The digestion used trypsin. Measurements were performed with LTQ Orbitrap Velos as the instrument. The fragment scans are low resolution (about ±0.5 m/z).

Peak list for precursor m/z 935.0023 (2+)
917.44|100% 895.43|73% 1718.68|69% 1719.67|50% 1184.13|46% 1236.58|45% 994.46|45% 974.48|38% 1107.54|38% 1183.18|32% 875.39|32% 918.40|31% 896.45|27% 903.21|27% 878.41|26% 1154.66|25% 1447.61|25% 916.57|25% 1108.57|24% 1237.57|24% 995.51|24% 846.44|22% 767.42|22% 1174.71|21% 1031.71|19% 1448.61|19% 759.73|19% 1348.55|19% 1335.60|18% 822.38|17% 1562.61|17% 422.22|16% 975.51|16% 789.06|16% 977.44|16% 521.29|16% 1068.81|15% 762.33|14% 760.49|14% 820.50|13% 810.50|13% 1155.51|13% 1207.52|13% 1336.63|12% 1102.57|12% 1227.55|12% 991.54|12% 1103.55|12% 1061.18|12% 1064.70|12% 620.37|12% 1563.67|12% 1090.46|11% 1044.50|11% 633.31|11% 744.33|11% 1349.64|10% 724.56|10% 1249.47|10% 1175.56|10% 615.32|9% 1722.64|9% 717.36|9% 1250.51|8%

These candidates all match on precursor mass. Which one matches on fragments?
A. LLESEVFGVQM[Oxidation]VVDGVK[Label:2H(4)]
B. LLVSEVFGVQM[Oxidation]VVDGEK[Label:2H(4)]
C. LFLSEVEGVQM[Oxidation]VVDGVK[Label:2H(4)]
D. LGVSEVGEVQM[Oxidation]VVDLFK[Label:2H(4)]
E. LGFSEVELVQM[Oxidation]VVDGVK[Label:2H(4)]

Answer: E, LGFSEVELVQM[Oxidation]VVDGVK[Label:2H(4)]. b and y ions matched: 16 for A, 3 for B, 15 for C, 4 for D and 20 for E.

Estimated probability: 99%
Assignments:
422.22 → y4+
521.29 → y5+
620.37 → y6+
767.42 → y7+
895.43 → y8+
994.46 → y9+
1107.54 → y10+
1236.58 → y11+
1335.60 → y12+
633.31 → b6+
762.33 → b7+
875.39 → b8+
974.48 → b9+
1102.57 → b10+
1249.47 → b11+
1348.55 → b12+
1447.61 → b13+
1562.61 → b14+
1718.68 → b16+
977.44 → y9-NH3+
615.32 → b6-H2O+
744.33 → b7-H2O+
878.41 → y8-NH3+ or y16++
896.45 → y8+ isotope
975.51 → b9+ isotope
995.51 → y9+ isotope
1108.57 → y10+ isotope
1237.57 → y11+ isotope
1250.51 → b11+ isotope
1336.63 → y12+ isotope
1349.64 → b12+ isotope
1448.61 → b13+ isotope
1563.67 → b14+ isotope
1719.67 → b16+ isotope